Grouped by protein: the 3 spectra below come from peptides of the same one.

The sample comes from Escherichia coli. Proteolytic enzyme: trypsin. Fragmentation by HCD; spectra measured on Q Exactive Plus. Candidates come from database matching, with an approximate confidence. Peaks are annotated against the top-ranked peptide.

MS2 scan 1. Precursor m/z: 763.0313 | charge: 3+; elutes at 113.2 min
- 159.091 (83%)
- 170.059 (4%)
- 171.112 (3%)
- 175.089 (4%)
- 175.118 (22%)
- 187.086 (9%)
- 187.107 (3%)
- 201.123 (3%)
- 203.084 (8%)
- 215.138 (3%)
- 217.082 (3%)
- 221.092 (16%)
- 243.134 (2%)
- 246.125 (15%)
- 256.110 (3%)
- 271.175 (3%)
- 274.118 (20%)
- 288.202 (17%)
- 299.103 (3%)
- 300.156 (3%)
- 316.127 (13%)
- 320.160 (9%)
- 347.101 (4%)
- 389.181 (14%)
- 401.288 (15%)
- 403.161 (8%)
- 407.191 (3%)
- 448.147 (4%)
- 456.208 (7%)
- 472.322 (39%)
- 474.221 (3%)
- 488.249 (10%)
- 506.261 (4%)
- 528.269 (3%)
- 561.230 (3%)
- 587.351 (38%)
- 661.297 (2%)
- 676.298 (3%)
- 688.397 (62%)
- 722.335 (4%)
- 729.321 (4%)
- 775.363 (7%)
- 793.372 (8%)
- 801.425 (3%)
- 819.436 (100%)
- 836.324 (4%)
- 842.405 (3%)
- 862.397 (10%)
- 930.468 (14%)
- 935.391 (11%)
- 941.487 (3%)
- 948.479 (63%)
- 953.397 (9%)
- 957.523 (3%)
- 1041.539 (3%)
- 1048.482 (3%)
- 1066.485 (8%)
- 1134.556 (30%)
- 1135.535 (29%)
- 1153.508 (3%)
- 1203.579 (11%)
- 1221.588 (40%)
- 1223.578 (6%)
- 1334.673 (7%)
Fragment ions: 175.118: y1 | 288.202: y2 | 401.288: y3 | 472.322: y4 | 587.351: y5 | 688.397: y6 | 819.436: y7 | 948.479: y8 | 1134.556: y9 | 1221.588: y10 | 1334.673: y11 | 221.092: b2 | 320.160: b3 | 407.191: b4 | 506.261: b5 | 722.335: b7 | 793.372: b8 | 953.397: b9 | 1066.485: b10 | 1153.508: b11 | 271.175: y2-NH3 | 801.425: y7-H2O | 930.468: y8-H2O | 1203.579: y10-H2O | 203.084: b2-H2O | 389.181: b4-H2O | 488.249: b5-H2O | 775.363: b8-H2O | 935.391: b9-H2O | 1048.482: b10-H2O | 187.107: internal-VS | 201.123: internal-VT | 217.082: internal-TD | 246.125: internal-SW-CO | 256.110: internal-SW-H2O | 274.118: internal-SW | 300.156: internal-DAL | 316.127: internal-WE | 347.101: internal-DAC[Carbamidomethyl] | 403.161: internal-SWE | 448.147: internal-TDAC[Carbamidomethyl] | 159.091: imm. W
Top candidate: YGVSVTDAC[Carbamidomethyl]ISWEMTDALLR 0.99

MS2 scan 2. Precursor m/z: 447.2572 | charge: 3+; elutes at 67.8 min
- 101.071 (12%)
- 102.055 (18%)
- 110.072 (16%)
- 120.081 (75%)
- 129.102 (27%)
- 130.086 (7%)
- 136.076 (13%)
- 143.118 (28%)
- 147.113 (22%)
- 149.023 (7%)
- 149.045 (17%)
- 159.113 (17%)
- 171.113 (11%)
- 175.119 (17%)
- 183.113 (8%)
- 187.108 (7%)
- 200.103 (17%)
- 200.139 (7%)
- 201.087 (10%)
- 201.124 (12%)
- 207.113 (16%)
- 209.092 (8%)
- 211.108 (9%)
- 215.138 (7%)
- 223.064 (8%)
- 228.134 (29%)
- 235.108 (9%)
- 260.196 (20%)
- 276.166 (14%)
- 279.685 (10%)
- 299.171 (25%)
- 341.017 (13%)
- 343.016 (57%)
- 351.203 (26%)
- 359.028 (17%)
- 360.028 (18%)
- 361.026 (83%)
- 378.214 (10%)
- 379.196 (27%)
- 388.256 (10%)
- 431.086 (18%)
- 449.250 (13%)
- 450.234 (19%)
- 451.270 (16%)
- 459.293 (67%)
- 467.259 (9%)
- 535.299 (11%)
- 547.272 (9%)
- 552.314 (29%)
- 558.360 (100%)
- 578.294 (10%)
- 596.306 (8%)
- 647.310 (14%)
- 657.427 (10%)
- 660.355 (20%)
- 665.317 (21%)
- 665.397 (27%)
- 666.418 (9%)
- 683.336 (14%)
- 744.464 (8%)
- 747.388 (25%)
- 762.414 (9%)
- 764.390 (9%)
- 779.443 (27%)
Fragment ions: 147.113: y1 | 260.196: y2 | 388.256: y3 | 459.293: y4 | 558.360: y5 | 279.685: y5 2+ | 657.427: y6 | 744.464: y7 | 467.259: b5 | 596.306: b6 | 683.336: b7 | 129.102: y1-H2O | 130.086: y1-NH3 | 209.092: b2-NH3 | 378.214: b4-H2O | 379.196: b4-NH3 | 449.250: b5-H2O | 450.234: b5-NH3 | 578.294: b6-H2O | 764.390: b8-H2O | 101.071: a1 | 299.171: internal-VAQ | 102.055: imm. E
Top candidate: QPAVAESVVAQIK 0.99

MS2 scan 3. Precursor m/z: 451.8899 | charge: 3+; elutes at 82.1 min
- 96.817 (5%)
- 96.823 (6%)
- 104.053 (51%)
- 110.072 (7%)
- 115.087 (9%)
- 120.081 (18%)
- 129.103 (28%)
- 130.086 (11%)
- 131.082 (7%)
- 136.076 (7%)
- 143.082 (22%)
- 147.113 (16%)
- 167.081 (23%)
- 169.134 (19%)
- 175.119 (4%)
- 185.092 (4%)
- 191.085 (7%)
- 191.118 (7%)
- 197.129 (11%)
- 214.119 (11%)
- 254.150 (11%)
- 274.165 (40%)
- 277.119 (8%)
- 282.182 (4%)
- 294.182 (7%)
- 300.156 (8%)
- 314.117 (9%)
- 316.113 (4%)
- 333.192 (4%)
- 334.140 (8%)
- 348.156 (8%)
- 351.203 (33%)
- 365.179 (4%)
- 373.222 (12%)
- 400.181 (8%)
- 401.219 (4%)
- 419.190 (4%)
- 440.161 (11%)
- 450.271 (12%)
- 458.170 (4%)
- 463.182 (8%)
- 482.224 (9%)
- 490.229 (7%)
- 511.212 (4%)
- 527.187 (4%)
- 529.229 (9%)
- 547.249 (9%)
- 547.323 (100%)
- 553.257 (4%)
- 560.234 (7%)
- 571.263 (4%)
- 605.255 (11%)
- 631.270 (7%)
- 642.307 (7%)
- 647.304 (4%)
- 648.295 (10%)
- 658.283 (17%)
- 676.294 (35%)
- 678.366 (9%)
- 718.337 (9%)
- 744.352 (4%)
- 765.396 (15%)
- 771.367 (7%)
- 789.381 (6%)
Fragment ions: 147.113: y1 | 294.182: y2 | 351.203: y3 | 450.271: y4 | 547.323: y5 | 274.165: y5 2+ | 678.366: y6 | 765.396: y7 | 676.294: b7 | 129.103: y1-H2O | 130.086: y1-NH3 | 333.192: y3-H2O | 314.117: b3-H2O | 458.170: b5-H2O | 658.283: b7-H2O | 169.134: internal-PV-CO | 197.129: internal-PV | 254.150: internal-PVG | 401.219: internal-PVGF | 104.053: imm. M | 120.081: imm. F
Top candidate: EMASGLSMPVGFK 0.99

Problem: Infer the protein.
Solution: Phospho-2-dehydro-3-deoxyheptonate aldolase, Tyr-sensitive (aroF, P00888).

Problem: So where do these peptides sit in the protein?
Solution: EMASGLSMPVGFK (175-187), QPAVAESVVAQIK (279-291), YGVSVTDACISWEMTDALLR (322-341).

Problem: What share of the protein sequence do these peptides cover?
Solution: The peptides cover 46 of the 356 residues, i.e. 13%.